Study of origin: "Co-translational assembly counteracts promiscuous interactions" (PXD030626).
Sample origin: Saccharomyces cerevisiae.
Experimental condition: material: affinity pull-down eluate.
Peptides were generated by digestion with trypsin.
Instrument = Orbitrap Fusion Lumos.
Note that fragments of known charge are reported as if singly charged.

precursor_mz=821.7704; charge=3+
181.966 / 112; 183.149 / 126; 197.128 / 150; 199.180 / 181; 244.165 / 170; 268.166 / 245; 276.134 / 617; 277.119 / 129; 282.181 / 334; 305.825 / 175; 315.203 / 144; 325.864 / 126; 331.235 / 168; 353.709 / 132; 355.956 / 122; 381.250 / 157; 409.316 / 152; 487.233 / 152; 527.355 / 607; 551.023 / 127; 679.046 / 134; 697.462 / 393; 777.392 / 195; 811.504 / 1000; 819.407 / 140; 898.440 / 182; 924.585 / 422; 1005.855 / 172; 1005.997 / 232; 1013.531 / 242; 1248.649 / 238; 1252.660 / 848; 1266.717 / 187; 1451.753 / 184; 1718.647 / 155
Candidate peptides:
#1 IGEGSFGVLFEGTNMINGLPVAIK 0.60
Precursor neutral mass: 2462.289 Da
Annotation: 331.235 y3+ +AIK | 527.355 y5+ +PV | 697.462 y7+ +GL | 811.504 y8+ +N | 924.585 y9+ +I | 268.166 internal GLP | 381.250 internal LPVA